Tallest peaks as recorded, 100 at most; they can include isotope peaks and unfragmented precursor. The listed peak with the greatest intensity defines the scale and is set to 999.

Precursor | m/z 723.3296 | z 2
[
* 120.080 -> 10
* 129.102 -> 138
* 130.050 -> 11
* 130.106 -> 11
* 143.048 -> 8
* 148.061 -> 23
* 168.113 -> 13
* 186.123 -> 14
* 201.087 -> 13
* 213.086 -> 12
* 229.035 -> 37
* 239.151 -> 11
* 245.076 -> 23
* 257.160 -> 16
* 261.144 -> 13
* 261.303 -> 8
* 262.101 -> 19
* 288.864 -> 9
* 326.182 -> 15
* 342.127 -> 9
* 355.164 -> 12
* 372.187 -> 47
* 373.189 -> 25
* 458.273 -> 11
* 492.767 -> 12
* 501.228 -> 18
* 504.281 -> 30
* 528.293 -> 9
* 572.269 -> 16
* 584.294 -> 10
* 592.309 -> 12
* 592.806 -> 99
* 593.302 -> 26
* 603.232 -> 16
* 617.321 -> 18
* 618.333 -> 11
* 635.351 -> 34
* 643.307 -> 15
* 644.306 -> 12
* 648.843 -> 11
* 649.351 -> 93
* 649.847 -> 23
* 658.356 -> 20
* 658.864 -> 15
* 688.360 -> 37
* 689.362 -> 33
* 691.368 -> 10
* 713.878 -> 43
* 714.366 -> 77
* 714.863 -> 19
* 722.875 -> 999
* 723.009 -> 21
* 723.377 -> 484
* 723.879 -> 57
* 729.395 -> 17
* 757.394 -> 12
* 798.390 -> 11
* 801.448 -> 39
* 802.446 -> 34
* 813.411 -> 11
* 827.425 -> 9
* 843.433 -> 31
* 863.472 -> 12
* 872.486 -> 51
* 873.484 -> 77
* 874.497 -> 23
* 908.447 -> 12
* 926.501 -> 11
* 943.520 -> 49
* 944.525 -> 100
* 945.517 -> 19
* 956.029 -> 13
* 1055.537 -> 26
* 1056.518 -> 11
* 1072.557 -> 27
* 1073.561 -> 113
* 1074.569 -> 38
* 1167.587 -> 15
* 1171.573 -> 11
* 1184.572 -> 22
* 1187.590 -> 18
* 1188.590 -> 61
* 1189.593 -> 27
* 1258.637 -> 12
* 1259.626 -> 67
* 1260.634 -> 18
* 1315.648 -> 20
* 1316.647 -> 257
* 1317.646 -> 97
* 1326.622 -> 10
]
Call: KIFDPQNPDENE - 90%
Modifications: none
Chemical formula: C62H92N16O24
Monoisotopic mass: 1444.6470 Da
Mass error: -1.7 ppm
Intensity explained: 5%
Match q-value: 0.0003
Organism: Homo sapiens
Precursor neutral mass: 1444.645 Da
Residues the ladder does not order: K1-D4, P5-Q6, P8-D9
Marked peaks: 120.080 [imm. F]; 130.050 [y(1)-H2O]; 148.061 [y(1)]; 245.076 [y(2)-NH3]; 262.101 [y(2)]; 504.281 [b(4)]; 603.232 [y(5)]; 729.395 [b(6)]; 843.433 [b(7)]; 1055.537 [b(9)]; 1184.572 [b(10)]

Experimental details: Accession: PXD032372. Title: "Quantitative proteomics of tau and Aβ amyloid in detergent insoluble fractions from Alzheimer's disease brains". Species: Homo sapiens. Experimental condition: material: frontal cortex; clinical group: Alzheimer's disease. Protease for the digest: Lys-N. Note that the data were acquired on Orbitrap Eclipse with HCD fragmentation.